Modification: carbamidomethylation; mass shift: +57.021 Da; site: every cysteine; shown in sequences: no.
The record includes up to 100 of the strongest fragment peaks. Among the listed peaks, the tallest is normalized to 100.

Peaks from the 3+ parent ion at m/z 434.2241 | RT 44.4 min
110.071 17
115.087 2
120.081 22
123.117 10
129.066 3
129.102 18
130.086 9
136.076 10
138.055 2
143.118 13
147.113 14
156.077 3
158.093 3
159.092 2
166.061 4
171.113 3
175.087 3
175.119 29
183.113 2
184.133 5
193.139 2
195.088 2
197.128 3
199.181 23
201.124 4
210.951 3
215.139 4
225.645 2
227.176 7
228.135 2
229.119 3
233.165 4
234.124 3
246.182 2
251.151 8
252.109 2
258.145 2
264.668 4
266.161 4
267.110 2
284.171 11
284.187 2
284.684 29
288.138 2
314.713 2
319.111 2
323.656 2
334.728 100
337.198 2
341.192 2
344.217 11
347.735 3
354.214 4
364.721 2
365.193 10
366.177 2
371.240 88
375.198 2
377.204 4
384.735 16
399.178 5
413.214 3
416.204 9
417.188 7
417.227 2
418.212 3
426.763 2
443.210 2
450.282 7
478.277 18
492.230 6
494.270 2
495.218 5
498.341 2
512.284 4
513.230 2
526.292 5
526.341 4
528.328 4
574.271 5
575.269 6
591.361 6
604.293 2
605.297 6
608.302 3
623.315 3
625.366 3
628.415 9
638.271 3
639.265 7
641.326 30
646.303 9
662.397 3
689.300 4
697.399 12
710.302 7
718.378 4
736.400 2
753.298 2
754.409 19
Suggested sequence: IHGGILAM[+15.9949]DTEK
Estimated confidence: 90%
Alternative assignments: none in contention
Modifications: oxidation on M8
Formula: C55H93N15O19S
Precursor mass error: +0.9 ppm
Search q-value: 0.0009
Protein's organism: Dehalobacter restrictus
Labelled peaks: imm H 110.071, y1-H2O 129.102, y1-NH3 130.086, y1 147.113, b2 251.151, y2-H2O 258.145, a4 337.198, b4 365.193, y3 377.204, a5 450.282, b5 478.277, y4 492.230, y5-CH4SO 575.269, b6 591.361, y5 639.265, y6-CH4SO 646.303, b7 662.397, y6 710.302

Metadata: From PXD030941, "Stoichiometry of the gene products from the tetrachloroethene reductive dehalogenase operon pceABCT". The origin of the sample is Dehalobacter restrictus. Digestion enzyme: trypsin. Run on Orbitrap Exploris 480, fragmented with HCD.